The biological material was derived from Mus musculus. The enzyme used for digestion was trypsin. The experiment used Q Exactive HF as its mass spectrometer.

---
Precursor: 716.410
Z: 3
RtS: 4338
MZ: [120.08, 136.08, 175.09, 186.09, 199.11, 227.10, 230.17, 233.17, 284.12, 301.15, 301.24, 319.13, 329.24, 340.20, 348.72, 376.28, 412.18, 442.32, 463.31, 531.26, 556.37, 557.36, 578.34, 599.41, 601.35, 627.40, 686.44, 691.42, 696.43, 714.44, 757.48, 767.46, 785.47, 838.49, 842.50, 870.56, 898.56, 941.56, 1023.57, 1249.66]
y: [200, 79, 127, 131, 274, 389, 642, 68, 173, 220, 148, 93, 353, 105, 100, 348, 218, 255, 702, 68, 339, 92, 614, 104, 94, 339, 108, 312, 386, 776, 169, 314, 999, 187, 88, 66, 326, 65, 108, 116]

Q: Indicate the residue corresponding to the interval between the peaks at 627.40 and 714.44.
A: That is a gap of 87.04, so it matches serine (S) (residue mass 87.03).

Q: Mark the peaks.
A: Imm-F at 120.08 | int. NA at 186.09 | int. PE-CO at 199.11 | int. PE at 227.10 | cleaved tag at 230.17 | int. PEG at 284.12 | a1 at 301.24 | b1 at 329.24 | y1 at 376.28 | int. PEGQ at 412.18 | b2 at 442.32 | y2 at 463.31 | b3 at 556.37 | y3 at 578.34 | a4 at 599.41 | b4 at 627.40 | a5 at 686.44 | y4 at 691.42 | b5-H2O at 696.43 | b5 at 714.44 | a6 at 757.48 | b6-H2O at 767.46 | b6 at 785.47 | y5 at 838.49 | a7 at 870.56 | b7 at 898.56 | y7 at 1023.57 | y9 at 1249.66

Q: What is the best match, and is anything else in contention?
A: (+229.16)-VLNASAIPEGQFIDSK(+229.16)
Assignment confidence: almost certain

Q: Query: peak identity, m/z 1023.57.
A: The peak at m/z 1023.57 is the ion y7, which here means the last 7 residues (GQFIDSK), charge 1+.